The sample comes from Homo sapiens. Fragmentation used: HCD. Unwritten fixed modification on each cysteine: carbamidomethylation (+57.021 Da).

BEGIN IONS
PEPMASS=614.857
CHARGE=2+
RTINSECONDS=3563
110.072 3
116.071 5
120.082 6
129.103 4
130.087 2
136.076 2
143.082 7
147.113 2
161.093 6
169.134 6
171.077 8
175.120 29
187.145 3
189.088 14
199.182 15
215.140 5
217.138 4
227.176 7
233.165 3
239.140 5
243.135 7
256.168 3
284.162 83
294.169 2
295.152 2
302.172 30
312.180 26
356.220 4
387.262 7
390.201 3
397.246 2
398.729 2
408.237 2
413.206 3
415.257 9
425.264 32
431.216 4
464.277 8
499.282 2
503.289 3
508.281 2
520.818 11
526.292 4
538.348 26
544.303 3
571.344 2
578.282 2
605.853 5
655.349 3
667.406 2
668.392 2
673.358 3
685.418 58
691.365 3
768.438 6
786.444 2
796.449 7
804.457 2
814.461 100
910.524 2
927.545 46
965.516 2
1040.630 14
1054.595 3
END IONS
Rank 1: STLIEFLLHR
Certainty: high
Other candidates: none found
PTMs: none; Calculated mass: 1227.6976 Da; Bonds covered: 9 of 9; Protein match: Mediator of RNA polymerase II transcription subunit 14 (MED14, O60244); Position in protein: 52-61; Species: Homo sapiens; Precursor neutral mass: 1227.699 Da; Stretches of unproven order: none
Annotated peaks:
* 110.072 = imm. H
* 120.082 = imm. F
* 161.093 = a2
* 171.077 = b2-H2O
* 175.120 = y1
* 187.145 = internal-TL-CO
* 189.088 = b2
* 199.182 = internal-LI-CO
* 215.140 = internal-TL
* 227.176 = internal-LI
* 243.135 = internal-IE
* 284.162 = b3-H2O
* 294.169 = y2-H2O
* 295.152 = y2-NH3
* 302.172 = b3
* 312.180 = y2
* 356.220 = internal-LIE
* 387.262 = a4
* 390.201 = internal-IEF
* 397.246 = b4-H2O
* 398.729 = y6-H2O²⁺
* 408.237 = y3-NH3
* 415.257 = b4
* 425.264 = y3
* 464.277 = y7²⁺
* 503.289 = internal-LIEF
* 520.818 = y8²⁺
* 526.292 = b5-H2O
* 538.348 = y4
* 544.303 = b5
* 571.344 = y9²⁺
* 605.853 = p-H2O²⁺
* 668.392 = y5-NH3
* 673.358 = b6-H2O
* 685.418 = y5
* 691.365 = b6
* 786.444 = b7-H2O
* 796.449 = y6-H2O
* 804.457 = b7
* 814.461 = y6
* 910.524 = y7-NH3
* 927.545 = y7
* 1040.630 = y8
* 1054.595 = b9